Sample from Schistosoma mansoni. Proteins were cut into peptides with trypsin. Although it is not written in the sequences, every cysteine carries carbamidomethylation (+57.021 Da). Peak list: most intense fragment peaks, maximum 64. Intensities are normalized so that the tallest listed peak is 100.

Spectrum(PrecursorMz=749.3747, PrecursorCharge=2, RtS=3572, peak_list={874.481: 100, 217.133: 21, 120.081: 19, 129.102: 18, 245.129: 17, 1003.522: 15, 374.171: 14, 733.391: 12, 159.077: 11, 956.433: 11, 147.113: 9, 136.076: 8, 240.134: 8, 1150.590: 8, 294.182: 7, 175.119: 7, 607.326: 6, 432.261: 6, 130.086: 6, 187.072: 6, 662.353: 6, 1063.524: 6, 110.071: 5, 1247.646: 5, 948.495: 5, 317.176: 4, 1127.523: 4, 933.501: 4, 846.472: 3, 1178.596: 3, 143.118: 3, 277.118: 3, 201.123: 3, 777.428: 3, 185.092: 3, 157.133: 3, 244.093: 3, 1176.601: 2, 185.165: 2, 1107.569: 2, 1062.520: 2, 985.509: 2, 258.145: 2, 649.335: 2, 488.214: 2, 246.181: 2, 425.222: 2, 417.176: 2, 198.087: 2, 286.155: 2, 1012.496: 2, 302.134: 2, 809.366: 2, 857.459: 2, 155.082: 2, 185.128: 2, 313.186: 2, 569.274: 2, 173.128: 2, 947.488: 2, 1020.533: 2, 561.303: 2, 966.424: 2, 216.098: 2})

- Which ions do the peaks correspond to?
  120.081: F immonium, 136.076: Y immonium, 155.082: PG internal, 173.128: IS-28 internal, 175.119: y1, 185.092: SP internal, 201.123: IS internal, 217.133: PF-28 internal, 240.134: GIS-18 internal, 245.129: PF internal, 258.145: GIS internal, 277.118: FE internal, 374.171: PFE internal, 607.326: y5, 777.428: y7, 857.459: y8-17, 874.481: y8, 985.509: y9-18, 1003.522: y9, 1150.590: y10, 1247.646: y11

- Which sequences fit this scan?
  YSPFEPGISMTIR
Est. probability: 99%
Other possibilities: -

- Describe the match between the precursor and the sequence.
  The error is +1.0 ppm, given a calculated m/z of 749.3740.